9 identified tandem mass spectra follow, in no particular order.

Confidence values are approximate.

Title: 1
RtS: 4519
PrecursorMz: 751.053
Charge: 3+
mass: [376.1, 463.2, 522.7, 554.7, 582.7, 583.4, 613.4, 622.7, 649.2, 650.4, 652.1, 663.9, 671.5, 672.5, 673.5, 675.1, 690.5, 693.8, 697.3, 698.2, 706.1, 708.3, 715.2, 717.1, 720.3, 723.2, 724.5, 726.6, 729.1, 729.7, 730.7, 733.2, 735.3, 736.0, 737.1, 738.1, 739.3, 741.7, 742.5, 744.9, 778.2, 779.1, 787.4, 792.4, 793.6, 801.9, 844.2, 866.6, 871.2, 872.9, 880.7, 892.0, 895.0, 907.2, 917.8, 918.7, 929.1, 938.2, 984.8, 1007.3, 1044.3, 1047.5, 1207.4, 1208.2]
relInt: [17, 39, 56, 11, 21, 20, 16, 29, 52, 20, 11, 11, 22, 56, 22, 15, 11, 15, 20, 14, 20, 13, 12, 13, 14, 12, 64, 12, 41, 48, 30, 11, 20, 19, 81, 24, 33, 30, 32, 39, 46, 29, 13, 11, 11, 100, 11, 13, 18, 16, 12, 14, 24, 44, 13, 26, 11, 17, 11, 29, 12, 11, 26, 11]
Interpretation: [+229.1629]-DVWVYDTVHEEWSK[+229.1629]
Confidence: 99%
Theoretical neutral mass: 2250.1363 Da
Organism: Mus musculus
Neutral mass: 2250.137 Da
Annotated peaks:
376.1 y1+
463.2 y2+
649.2 y3+
778.2 y4+
907.2 y5+
1044.3 y6+
522.7 y6++
622.7 y8++
729.1 b4+
1007.3 b6+
554.7 b7++
1207.4 b8+
672.5 b9++
737.1 b10++
801.9 b11++
895.0 b12++
938.2 b13++
744.9 prec-H2O+++
779.1 y4+ iso1
1208.2 b8+ iso1

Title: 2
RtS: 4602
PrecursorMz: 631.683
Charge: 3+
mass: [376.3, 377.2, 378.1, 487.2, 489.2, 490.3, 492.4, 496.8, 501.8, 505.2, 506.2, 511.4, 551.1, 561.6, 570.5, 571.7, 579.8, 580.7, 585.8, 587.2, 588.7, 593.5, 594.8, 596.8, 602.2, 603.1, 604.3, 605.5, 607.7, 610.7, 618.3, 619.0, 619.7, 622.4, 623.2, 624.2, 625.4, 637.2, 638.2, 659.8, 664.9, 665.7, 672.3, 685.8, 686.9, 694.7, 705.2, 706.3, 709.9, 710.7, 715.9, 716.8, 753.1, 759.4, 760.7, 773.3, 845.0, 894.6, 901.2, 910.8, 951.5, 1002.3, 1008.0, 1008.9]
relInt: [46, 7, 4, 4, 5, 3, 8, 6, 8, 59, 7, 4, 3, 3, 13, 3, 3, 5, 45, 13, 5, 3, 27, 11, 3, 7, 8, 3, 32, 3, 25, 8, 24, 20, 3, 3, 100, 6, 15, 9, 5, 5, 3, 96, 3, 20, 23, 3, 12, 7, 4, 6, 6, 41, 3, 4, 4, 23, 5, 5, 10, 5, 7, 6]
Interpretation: [+229.1629]-DLDTVQTWSLEK[+229.1629]
Confidence: 99%
Theoretical neutral mass: 1892.0297 Da
Organism: Mus musculus
Neutral mass: 1892.027 Da
Annotated peaks:
376.3 y1+
505.2 y2+
618.3 y3+
705.2 y4+
496.8 y6++
773.3 b5+
1002.3 b7+
594.8 b8++
638.2 b9++
694.7 b10++
759.4 b11++
487.2 y2-H2O+
585.8 b8-H2O++
685.8 b10-H2O++
377.2 y1+ iso1
506.2 y2+ iso1
706.3 y4+ iso1

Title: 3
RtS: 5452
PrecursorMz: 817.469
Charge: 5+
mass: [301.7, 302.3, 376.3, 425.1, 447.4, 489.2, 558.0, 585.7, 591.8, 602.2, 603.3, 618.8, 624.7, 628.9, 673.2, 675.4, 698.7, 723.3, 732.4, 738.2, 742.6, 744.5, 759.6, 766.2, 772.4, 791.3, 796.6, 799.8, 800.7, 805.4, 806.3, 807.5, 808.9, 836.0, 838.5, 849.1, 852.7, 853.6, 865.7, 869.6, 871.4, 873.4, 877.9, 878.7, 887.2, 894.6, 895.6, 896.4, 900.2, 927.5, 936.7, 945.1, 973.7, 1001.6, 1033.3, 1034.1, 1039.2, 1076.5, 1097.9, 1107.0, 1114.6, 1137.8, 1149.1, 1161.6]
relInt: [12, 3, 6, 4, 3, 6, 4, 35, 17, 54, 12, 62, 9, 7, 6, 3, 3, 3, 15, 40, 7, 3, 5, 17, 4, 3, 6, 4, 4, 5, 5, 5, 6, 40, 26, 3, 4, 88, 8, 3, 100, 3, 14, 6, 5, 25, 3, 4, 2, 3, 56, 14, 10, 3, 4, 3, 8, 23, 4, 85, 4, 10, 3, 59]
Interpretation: [+229.1629]-GAK[+229.1629]PPSVEDGFQTVPLITPLEVNHLQLAAPEK[+229.1629]
Confidence: 99%
Theoretical neutral mass: 4082.3025 Da
Organism: Mus musculus
Neutral mass: 4082.309 Da
Annotated peaks:
376.3 y1+
602.2 y3+
301.7 y3++
744.5 y5+
894.6 y14++
945.1 y15++
1001.6 y16++
1107.0 y18++
738.2 y18+++
936.7 b14++
1076.5 b26+++
1137.8 b28+++
1161.6 b29+++
603.3 y3+ iso1

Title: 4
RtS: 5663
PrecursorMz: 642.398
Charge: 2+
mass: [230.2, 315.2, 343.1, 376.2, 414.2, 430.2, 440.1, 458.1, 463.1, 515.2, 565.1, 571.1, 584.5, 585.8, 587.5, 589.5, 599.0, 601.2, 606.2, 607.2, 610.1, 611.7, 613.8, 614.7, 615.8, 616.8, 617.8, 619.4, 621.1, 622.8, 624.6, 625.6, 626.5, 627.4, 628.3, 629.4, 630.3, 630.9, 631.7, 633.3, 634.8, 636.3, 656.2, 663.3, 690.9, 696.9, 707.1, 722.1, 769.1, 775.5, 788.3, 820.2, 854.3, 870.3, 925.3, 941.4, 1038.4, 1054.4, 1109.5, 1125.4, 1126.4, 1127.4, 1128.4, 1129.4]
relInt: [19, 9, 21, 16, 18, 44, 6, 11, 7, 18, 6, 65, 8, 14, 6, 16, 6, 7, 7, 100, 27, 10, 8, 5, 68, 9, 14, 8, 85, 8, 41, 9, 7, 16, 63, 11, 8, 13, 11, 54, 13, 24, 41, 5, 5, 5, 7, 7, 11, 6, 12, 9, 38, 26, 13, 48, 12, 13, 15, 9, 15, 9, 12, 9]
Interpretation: [+229.1629]-LATIPEALAR
Confidence: 99%
Theoretical neutral mass: 1282.7812 Da
Organism: Mus musculus
Neutral mass: 1282.781 Da
Annotated peaks:
430.2 y4+
656.2 y6+
870.3 y8+
941.4 y9+
343.1 b1+
414.2 b2+
515.2 b3+
628.3 b4+
854.3 b6+
925.3 b7+
1038.4 b8+
1109.5 b9+
315.2 a1+
633.3 prec-H2O++
629.4 b4+ iso1

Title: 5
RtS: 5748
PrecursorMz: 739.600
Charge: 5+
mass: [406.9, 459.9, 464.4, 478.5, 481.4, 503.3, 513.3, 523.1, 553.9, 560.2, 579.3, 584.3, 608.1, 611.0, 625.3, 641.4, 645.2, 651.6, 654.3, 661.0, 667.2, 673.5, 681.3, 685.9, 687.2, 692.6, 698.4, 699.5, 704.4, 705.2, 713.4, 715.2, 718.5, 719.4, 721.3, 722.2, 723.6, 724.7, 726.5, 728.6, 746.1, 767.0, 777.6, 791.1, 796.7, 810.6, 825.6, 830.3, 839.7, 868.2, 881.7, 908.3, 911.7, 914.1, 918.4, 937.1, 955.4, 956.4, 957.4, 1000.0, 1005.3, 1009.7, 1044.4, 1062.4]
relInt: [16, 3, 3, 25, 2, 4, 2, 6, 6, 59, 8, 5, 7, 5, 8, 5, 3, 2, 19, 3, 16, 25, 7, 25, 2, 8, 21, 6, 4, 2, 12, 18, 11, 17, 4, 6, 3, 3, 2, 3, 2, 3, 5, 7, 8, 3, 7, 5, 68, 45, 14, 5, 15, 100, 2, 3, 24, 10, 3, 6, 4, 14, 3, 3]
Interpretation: [+229.1629]-VALAGGPC[+57.0215]PPASGPASGPVSGPPVERPPLATDEK[+229.1629]
Confidence: 90%
Theoretical neutral mass: 3692.9602 Da
Organism: Mus musculus
Neutral mass: 3692.964 Da
Annotated peaks:
721.3 y4+
868.2 y14++
911.7 y15++
1009.7 y17++
673.5 y17+++
796.7 y22+++
881.7 y25+++
914.1 y26+++
513.3 b3+
584.3 b4+
641.4 b5+
698.4 b6+
955.4 b8+
478.5 b8++
699.5 b6+ iso1
956.4 b8+ iso1

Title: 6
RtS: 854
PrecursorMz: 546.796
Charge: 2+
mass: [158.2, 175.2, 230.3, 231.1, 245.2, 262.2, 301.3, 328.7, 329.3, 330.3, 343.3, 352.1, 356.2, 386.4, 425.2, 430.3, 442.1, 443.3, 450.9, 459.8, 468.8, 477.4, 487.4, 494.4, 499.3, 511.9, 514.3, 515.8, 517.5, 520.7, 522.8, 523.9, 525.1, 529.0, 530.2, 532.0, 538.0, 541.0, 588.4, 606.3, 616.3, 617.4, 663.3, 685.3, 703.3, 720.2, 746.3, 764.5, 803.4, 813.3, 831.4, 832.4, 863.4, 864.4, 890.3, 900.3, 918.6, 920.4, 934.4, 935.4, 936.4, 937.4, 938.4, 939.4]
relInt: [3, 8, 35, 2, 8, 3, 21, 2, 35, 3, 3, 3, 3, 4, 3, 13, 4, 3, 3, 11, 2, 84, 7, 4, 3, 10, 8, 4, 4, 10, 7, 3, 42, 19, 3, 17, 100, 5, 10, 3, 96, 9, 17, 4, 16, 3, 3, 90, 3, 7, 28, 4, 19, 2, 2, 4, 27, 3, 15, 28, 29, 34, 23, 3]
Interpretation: [+229.1629]-VTGESQSR
Confidence: 99%
Theoretical neutral mass: 1091.5774 Da
Organism: Mus musculus
Neutral mass: 1091.577 Da
Annotated peaks:
175.2 y1+
262.2 y2+
477.4 y4+
606.3 y5+
663.3 y6+
764.5 y7+
329.3 b1+
430.3 b2+
487.4 b3+
616.3 b4+
703.3 b5+
831.4 b6+
918.6 b7+
158.2 y1-NH3+
245.2 y2-NH3+
230.3 y4-H2O++
746.3 y7-H2O+
685.3 b5-H2O+
900.3 b7-H2O+
301.3 a1+
803.4 a6+
588.4 y5-H2O+ or a4+
538.0 prec-H2O++
617.4 b4+ iso1
832.4 b6+ iso1

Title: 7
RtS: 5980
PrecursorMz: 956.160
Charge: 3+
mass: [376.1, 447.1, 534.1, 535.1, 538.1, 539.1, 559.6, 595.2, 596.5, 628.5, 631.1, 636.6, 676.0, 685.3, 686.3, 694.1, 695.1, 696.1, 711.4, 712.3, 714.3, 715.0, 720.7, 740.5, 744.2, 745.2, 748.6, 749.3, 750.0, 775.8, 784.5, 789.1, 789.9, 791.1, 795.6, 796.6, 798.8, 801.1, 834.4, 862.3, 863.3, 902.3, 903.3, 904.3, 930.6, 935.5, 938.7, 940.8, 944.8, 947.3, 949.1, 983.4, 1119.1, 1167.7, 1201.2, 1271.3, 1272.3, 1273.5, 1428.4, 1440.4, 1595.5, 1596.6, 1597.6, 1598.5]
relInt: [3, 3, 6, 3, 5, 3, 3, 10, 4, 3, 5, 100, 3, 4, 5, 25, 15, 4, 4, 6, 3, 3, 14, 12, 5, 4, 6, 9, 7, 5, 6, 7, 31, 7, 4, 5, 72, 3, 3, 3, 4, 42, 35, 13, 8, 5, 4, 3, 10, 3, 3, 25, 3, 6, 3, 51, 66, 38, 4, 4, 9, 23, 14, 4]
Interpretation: [+229.1629]-C[+57.0215]LQLGTPGSGPAAGVPGPASASGLSAGSGR
Confidence: 99%
Theoretical neutral mass: 2865.4606 Da
Organism: Mus musculus
Neutral mass: 2865.458 Da
Annotated peaks:
376.1 y4+
447.1 y5+
534.1 y6+
949.1 y11+
1271.3 y15+
636.6 y15++
714.3 y17++
983.4 y24++
631.1 b3+
744.2 b4+
801.1 b5+
902.3 b6+
720.7 b13++
1595.5 b15+
798.8 b15++

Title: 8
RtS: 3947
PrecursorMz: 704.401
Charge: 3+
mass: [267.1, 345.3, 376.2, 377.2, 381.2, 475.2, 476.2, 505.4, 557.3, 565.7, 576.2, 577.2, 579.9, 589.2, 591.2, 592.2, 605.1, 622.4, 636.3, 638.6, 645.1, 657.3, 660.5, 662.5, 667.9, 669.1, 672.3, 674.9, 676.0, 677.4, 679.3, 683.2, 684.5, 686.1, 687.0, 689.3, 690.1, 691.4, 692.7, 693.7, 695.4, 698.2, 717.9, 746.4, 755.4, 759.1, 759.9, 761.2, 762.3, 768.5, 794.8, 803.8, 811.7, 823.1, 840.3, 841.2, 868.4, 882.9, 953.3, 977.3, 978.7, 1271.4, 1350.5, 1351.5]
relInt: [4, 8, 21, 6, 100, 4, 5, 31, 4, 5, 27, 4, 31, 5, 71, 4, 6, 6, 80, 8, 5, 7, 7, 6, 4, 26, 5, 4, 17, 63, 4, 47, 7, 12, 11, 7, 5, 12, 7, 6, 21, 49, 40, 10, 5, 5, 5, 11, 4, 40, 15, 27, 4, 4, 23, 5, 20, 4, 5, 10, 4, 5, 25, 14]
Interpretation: [+229.1629]-FRLDPATGALYTAEK[+229.1629]
Confidence: 99%
Theoretical neutral mass: 2110.1828 Da
Organism: Mus musculus
Neutral mass: 2110.181 Da
Annotated peaks:
376.2 y1+
505.4 y2+
576.2 y3+
677.4 y4+
840.3 y5+
953.3 y6+
1350.5 y11+
676.0 y11++
267.1 b2++
761.2 b4+
381.2 b4++
579.9 b9++
636.3 b10++
717.9 b11++
768.5 b12++
803.8 b13++
794.8 b13-H2O++
868.4 b14++ or y14++
698.2 prec-H2O+++
577.2 y3+ iso1
762.3 b4+ iso1
841.2 y5+ iso1
1351.5 y11+ iso1

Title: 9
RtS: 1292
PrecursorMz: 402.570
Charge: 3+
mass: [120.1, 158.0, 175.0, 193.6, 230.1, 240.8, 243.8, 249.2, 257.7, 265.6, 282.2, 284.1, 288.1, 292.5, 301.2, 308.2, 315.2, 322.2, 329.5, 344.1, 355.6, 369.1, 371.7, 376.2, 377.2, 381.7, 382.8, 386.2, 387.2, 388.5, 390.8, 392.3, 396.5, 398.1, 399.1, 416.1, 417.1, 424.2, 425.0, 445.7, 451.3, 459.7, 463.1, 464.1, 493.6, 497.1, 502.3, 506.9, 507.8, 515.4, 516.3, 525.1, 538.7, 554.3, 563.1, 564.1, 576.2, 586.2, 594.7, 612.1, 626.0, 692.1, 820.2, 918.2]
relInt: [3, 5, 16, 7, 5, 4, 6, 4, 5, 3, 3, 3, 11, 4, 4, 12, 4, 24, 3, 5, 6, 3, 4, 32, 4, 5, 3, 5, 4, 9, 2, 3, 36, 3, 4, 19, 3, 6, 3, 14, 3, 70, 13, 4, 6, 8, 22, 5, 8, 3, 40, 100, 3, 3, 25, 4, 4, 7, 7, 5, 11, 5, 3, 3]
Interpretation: [+229.1629]-RQEFQIR
Confidence: 99%
Theoretical neutral mass: 1204.6879 Da
Organism: Mus musculus
Neutral mass: 1204.688 Da
Annotated peaks:
175.0 y1+
288.1 y2+
416.1 y3+
563.1 y4+
282.2 y4++
820.2 y6+
386.2 b1+
322.2 b3++
459.7 b5++
516.3 b6++
497.1 b2-NH3+
396.5 prec-H2O+++
120.1 imm. F
417.1 y3+ iso1
564.1 y4+ iso1

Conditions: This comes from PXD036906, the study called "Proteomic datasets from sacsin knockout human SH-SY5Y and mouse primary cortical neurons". Sample: Mus musculus. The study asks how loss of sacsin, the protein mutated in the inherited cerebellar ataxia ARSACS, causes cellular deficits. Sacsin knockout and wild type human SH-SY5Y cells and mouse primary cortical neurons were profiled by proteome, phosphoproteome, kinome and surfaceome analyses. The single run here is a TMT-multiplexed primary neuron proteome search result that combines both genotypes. Enzyme: trypsin. Acquired with CID fragmentation. Fragment tolerance: 0.5 m/z.